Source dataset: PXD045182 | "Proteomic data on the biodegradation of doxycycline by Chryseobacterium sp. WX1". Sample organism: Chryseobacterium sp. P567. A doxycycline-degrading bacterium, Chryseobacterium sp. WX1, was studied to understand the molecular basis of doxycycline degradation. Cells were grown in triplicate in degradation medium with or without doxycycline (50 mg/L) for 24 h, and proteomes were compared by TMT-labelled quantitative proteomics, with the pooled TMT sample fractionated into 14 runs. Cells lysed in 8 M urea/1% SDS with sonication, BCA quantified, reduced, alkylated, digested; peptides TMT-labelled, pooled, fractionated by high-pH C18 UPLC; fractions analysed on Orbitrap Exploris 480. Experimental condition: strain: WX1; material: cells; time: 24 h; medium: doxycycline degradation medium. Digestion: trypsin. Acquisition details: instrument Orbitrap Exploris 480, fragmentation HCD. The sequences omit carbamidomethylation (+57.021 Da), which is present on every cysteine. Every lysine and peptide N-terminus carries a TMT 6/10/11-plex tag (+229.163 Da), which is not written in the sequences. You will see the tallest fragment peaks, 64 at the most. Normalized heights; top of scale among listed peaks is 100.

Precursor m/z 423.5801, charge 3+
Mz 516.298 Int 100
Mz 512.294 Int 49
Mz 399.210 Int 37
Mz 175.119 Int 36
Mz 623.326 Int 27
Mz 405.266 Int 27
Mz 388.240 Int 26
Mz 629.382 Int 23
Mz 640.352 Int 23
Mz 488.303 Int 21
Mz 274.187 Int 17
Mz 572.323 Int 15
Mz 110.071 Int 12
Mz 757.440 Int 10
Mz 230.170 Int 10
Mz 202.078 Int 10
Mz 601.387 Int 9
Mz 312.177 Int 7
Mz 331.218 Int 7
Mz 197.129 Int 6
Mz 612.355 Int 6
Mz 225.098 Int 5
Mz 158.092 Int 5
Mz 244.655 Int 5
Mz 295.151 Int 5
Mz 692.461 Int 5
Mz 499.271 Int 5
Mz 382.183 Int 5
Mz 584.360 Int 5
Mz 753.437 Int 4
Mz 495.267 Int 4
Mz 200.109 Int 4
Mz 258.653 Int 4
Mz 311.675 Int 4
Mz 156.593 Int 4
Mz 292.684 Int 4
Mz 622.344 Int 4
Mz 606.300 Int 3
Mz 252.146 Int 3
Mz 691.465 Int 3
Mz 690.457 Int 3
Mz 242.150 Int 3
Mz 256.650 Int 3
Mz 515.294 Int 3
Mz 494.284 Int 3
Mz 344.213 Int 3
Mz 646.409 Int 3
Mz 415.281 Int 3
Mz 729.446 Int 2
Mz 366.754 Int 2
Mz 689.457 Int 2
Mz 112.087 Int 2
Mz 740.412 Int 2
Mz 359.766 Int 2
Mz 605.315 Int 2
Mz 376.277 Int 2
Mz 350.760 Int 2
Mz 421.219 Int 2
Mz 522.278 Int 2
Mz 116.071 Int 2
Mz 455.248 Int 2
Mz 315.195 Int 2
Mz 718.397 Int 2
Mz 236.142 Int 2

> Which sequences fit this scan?
* TGQLQLSHR (99%)

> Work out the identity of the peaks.
| m/z | ion |
|---|---|
| 516.30 | b_3 |
| 512.29 | y_4 |
| 399.21 | y_3 |
| 175.12 | y_1 |
| 623.33 | y_5-NH3 |
| 388.24 | b_2 |
| 629.38 | b_4 |
| 640.35 | y_5 |
| 488.30 | a_3 |
| 110.07 | imm(H) |
| 757.44 | b_5 |
| 230.17 | whole tag |
| 601.39 | a_4 |
| 312.18 | y_2 |
| 331.22 | b_1 |
| 612.36 | b_4-NH3 |
| 225.10 | internal SH |
| 158.09 | y_1-NH3 |
| 295.15 | y_2-NH3 |
| 499.27 | b_3-NH3 |
| 382.18 | y_3-NH3 |
| 753.44 | y_6 |
| 495.27 | y_4-NH3 |
| 200.11 | y_3^2+ |
| 311.68 | y_5-H2O^2+ |
| 156.59 | y_2^2+ |
| 622.34 | y_5-H2O |
| 242.15 | internal QL |
| 256.65 | y_4^2+ |
| 494.28 | y_4-H2O |
| 729.45 | a_5 |
| 112.09 | imm(R-NH3) |
| 740.41 | b_5-NH3 |